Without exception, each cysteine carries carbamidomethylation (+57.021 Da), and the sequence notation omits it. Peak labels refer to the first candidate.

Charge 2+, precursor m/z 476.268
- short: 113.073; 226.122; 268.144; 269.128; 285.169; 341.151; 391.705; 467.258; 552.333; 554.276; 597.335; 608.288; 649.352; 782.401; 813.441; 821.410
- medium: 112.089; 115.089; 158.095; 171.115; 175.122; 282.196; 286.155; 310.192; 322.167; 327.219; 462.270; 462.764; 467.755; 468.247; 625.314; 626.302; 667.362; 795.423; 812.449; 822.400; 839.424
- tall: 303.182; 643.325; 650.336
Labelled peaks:
ion	m/z
y1+	175.122
y7+	795.423
b2+	286.155
y1-NH3+	158.095
y6-NH3+	649.352
b2-H2O+	268.144
b2-NH3+	269.128
precursor-H2O++	467.258
precursor-NH3++	467.755
Proposed peptide: REGHPSLR
Conf.: 40%
Other contenders: something unlisted 60%

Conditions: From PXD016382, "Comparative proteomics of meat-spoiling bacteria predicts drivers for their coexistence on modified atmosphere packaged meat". The sample: material: bacterial cells; medium: meat simulation medium; time: exponential growth phase. Digestion was done with trypsin. The fragmentation method was HCD, and the measurements were made on Q Exactive HF-X.